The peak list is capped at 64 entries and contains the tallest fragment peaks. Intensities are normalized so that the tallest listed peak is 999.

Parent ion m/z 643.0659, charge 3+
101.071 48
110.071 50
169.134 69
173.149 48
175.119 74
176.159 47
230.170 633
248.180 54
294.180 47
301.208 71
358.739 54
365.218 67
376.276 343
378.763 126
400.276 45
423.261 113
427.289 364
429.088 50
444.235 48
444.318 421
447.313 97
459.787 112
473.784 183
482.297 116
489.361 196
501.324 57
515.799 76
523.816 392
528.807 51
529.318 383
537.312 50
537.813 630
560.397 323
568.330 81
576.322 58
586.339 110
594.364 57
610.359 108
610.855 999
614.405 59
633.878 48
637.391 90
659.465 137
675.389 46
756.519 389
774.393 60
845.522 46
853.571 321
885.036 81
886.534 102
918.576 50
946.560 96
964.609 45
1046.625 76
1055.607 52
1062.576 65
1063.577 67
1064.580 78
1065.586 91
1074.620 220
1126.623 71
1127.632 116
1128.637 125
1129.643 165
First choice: [TMT6plex]-K[TMT6plex]EETQPPVALK[TMT6plex]
Match confidence: 0.99
PTMs: a TMT 6/10/11-plex tag on the N-terminus, a TMT 6/10/11-plex tag on K1 and a TMT 6/10/11-plex tag on K11; Theoretical neutral mass: 1926.1758 Da; Error: +0.0 ppm; Residues the ladder does not order: K1-E2
Assignments:
101.071 48 immonium Q
110.071 50 ?
169.134 69 ?
173.149 48 ?
175.119 74 ?
176.159 47 ?
230.170 633 intact tag
248.180 54 ?
294.180 47 internal PPV
301.208 71 ?
358.739 54 b2^2
365.218 67 internal PPVA
376.276 343 y1
378.763 126 y5^2
400.276 45 ?
423.261 113 b3^2
427.289 364 y6^2
429.088 50 ?
444.235 48 ?
444.318 421 ?
447.313 97 ?
459.787 112 ?
473.784 183 b4^2
482.297 116 ?
489.361 196 y2
501.324 57 ?
515.799 76 ?
523.816 392 ?
528.807 51 b5-H2O^2
529.318 383 ?
537.312 50 ?
537.813 630 b5^2
560.397 323 y3
568.330 81 ?
576.322 58 ?
586.339 110 b6^2
594.364 57 ?
610.359 108 ?
610.855 999 ?
614.405 59 ?
633.878 48 ?
637.391 90 precursor-NH3^3
659.465 137 y4
675.389 46 b8-H2O^2
756.519 389 y5
774.393 60 ?
845.522 46 ?
853.571 321 y6
885.036 81 ?
886.534 102 ?
918.576 50 ?
946.560 96 b4
964.609 45 y7-NH3
1046.625 76 a5
1055.607 52 ?
1062.576 65 ?
1063.577 67 ?
1064.580 78 ?
1065.586 91 ?
1074.620 220 b5
1126.623 71 ?
1127.632 116 ?
1128.637 125 ?
1129.643 165 ?

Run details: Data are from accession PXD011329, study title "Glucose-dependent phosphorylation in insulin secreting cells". The material is from Rattus norvegicus. Sample conditions: strain: INS-1E; material: cell lysate; medium: Krebs-Ringer bicarbonate HEPES buffer; multiplexed conditions: high glucose 16.7 mM and low glucose 2.5 mM at 5, 30 and 60 min. Proteolysis: trypsin. Tandem mass spectra were obtained on LTQ Orbitrap Elite.